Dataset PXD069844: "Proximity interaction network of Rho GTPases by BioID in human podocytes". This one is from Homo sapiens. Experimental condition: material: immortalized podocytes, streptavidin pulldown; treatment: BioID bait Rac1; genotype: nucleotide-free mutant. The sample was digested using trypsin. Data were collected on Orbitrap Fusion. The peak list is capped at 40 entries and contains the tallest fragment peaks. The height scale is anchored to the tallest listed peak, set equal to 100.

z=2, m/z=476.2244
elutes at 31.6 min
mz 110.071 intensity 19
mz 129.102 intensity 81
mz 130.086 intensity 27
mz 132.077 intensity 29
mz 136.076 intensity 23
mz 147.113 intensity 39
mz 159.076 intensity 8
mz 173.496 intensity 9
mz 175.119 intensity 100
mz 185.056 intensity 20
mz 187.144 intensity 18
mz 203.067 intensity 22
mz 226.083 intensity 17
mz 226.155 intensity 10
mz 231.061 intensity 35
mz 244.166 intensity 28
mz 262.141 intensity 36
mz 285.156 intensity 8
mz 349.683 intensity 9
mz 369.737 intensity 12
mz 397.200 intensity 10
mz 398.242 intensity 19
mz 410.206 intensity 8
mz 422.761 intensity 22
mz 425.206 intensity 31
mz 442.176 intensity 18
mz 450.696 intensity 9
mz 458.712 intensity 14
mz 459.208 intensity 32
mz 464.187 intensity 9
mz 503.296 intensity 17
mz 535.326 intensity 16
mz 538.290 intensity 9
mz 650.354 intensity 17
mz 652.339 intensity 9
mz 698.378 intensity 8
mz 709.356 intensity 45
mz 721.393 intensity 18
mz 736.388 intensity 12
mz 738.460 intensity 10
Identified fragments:
y1-H2O 129.102
y1-NH3 130.086
Y immonium 136.076
y1 147.113
a2 203.067
y2-H2O 226.155
b2 231.061
y2 244.166
y7-NH3²⁺ 410.206
y4 535.326
y5 650.354
y6 721.393
ID: DDADYKPK
How sure: near certain
Competing matches: n/a
Mods: none; Calculated mass: 950.4345 Da; Error: -0.3 ppm; Backbone bonds with an ion: 5 of 7; Protein match: DNA topoisomerase 1 (TOP1, P11387); Protein's organism: Homo sapiens; Specificity: one end was not made by the enzyme